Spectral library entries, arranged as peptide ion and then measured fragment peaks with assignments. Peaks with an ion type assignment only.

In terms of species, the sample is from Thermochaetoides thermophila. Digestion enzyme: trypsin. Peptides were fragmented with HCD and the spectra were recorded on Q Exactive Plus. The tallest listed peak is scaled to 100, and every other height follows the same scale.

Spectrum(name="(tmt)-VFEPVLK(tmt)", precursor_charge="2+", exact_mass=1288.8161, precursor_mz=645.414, peak_mz=[120.081,197.128,230.170,301.243,329.238,376.275,448.311,476.306,489.359,577.354,588.428,605.349,636.409,685.480,702.402,773.476,796.513,801.470,814.524,886.562,914.554,961.591], abundance=[3,3,57,30,51,37,4,26,24,16,5,68,7,100,5,4,6,14,16,2,12,43], label=["immonium F","PV internal","cleaved tag","a1","b1","y1","a2","b2","y2","a3","y3","b3","parent-H2O++","y4","b4","a5","y5-H2O","b5","y5","a6","b6","y6"])
Match confidence: 99%

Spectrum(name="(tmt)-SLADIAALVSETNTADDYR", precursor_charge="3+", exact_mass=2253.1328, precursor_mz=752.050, peak_mz=[136.075,175.119,230.170,338.181,453.208,568.235,616.349,639.272,729.434,740.320,800.470,854.363,871.507,955.410,984.590,1083.660,1084.453,1153.474,1171.484,1270.549], abundance=[6,11,15,36,10,5,44,8,35,8,39,16,100,23,23,5,13,8,47,15], label=["immonium Y","y1","cleaved tag","y2","y3","y4","b4","y5","b5","y6","b6","y7","b7","y8","b8","b9","y9","y10-H2O","y10","y11"])
Match confidence: 98%

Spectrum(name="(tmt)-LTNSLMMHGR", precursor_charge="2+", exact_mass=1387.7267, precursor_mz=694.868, peak_mz=[110.071,175.119,230.170,232.140,315.259,343.254,352.172,607.816,645.379,685.865,686.358,758.461,831.398,889.500,945.437,1020.542,1046.486], abundance=[39,39,100,11,25,39,16,12,19,29,82,39,14,61,24,48,65], label=["immonium H","y1","cleaved tag","y2","a1","b1","y3-NH3","b9++","b4","parent-H2O++","parent-NH3++","b5","y7","b6","y8","b7","y9"])
Match confidence: 99%

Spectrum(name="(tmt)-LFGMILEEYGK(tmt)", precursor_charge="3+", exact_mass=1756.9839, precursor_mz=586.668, peak_mz=[102.055,104.053,136.075,215.138,230.169,231.097,241.081,243.133,259.092,298.683,343.253,372.176,376.274,433.296,490.322,547.343,596.359,650.388,678.383,707.391,725.401,763.472,791.467,836.433,854.444,876.556,904.551,967.527,1033.593,1162.636], abundance=[7,3,29,5,10,3,5,12,7,6,6,3,15,98,5,21,60,13,88,7,32,11,100,7,23,2,28,4,16,10], label=["immonium E","immonium M","immonium Y","LE-CO internal","cleaved tag","EE-CO internal","EE-H2O internal","LE internal","EE internal","y3++","b1","LEE internal","y1","y2","b2","b3","y3","a4","b4","y4-H2O","y4","a5","b5","y5-H2O","y5","a6","b6","y6","b7","b8"])
Match confidence: 99%

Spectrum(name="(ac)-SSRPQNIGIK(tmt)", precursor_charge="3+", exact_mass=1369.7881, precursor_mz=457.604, peak_mz=[226.118,230.170,340.161,373.183,376.275,469.251,489.360,546.381,570.300,598.294,621.380,659.466,684.343,695.311,712.338,854.447,865.417,882.443], abundance=[3,11,5,13,71,3,24,100,7,33,5,4,26,4,80,3,6,12], label=["PQ internal","cleaved tag","PQN internal","b3","y1","SRPQ internal","y2","y3","a5","b5","y9++","y4","a6","b6-NH3","b6","a8","b8-NH3","b8"])
Match confidence: 99%

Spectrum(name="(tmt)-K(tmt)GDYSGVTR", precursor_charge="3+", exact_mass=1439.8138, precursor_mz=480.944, peak_mz=[158.092,175.119,230.170,259.139,380.241,432.255,461.773,474.941,505.289,519.287,533.799,583.334,624.851,633.857,682.351,854.400], abundance=[19,63,34,20,100,9,9,24,12,13,95,58,9,25,74,19], label=["y1-NH3","y1","cleaved tag","y2-NH3","b3++","y4","b4++","parent-H2O+++","b5++","y5","b6++","b7++","b8-H2O++","b8++","y6","y8"])
Match confidence: 99%